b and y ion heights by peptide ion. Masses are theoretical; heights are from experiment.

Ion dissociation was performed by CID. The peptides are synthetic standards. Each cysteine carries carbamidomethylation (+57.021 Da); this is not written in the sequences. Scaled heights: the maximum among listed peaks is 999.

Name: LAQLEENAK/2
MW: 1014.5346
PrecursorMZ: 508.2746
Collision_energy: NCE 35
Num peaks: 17
185.1284 163 b(2)
218.1499 31 y(2)
295.6426 20 y(5)²⁺
313.1870 357 b(3)
332.1928 102 y(3)
416.2140 999 y(7)²⁺
426.2711 194 b(4)
451.7325 112 y(8)²⁺
461.2354 285 y(4)
555.3137 112 b(5)
590.2780 642 y(5)
684.3563 51 b(6)
703.3621 877 y(6)
798.3992 20 b(7)
831.4207 469 y(7)
869.4363 41 b(8)
902.4578 102 y(8)

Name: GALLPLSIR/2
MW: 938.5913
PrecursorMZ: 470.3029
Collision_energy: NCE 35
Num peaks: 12
242.1499 220 b(3)
288.2030 10 y(2)
293.1896 40 y(5)²⁺
349.7316 40 y(6)²⁺
355.2340 470 b(4)
375.2350 20 y(3)
406.2737 90 y(7)²⁺
565.3708 10 b(6)
585.3719 999 y(5)
652.4028 10 b(7)
698.4559 110 y(6)
811.5400 20 y(7)

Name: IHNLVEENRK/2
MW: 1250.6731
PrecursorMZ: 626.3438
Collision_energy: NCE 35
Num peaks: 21
251.1503 574 b(2)
289.1765 34 b(5)²⁺
303.2139 23 y(2)
365.1932 241 b(3)
417.2568 172 y(3)
418.2191 57 b(7)²⁺
444.2509 11 y(7)²⁺
478.2773 207 b(4)
501.2724 218 y(8)²⁺
546.2994 207 y(4)
553.2911 276 b(9)²⁺
569.8018 482 y(9)²⁺
577.3456 287 b(5)
675.3420 425 y(5)
706.3882 138 b(6)
774.4105 471 y(6)
835.4308 126 b(7)
887.4945 299 y(7)
949.4738 46 b(8)
1001.5374 999 y(8)
1105.5748 34 b(9)

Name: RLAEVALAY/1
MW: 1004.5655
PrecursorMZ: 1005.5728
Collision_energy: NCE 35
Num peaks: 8
341.2296 60 b(3)
470.2722 450 b(4)
536.3079 20 y(5)
569.3406 120 b(5)
640.3777 210 b(6)
736.3876 519 y(7)
753.4617 380 b(7)
824.4988 999 b(8)

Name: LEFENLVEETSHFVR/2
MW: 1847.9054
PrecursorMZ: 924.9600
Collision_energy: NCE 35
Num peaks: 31
274.1874 30 y(2)
390.2024 50 b(3)
421.2558 150 y(3)
502.7434 30 y(8)²⁺
519.2449 60 b(4)
558.3147 250 y(4)
608.8196 20 y(10)²⁺
633.2878 80 b(5)
645.3467 310 y(5)
665.8411 150 y(11)²⁺
714.8357 30 b(12)²⁺
730.3624 180 y(12)²⁺
746.3719 500 b(6)
788.3699 40 b(13)²⁺
803.8966 629 y(13)²⁺
837.9041 80 b(14)²⁺
845.4404 140 b(7)
868.4179 110 y(14)²⁺
875.4370 549 y(7)
974.4829 60 b(8)
1004.4796 999 y(8)
1103.5480 879 y(9)
1204.5732 80 b(10)
1216.6321 210 y(10)
1291.6052 70 b(11)
1330.6750 180 y(11)
1428.6642 100 b(12)
1459.7175 30 y(12)
1575.7325 70 b(13)
1606.7860 100 y(13)
1674.8010 190 b(14)

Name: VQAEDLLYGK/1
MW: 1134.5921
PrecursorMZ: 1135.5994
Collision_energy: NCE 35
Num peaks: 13
367.1976 350 y(3)
428.2140 110 b(4)
480.2816 779 y(4)
543.2409 190 b(5)
593.3657 999 y(5)
656.3250 370 b(6)
708.3926 649 y(6)
769.4091 829 b(7)
837.4352 340 y(7)
908.4724 909 y(8)
932.4724 689 b(8)
989.4938 220 b(9)
1036.5310 80 y(9)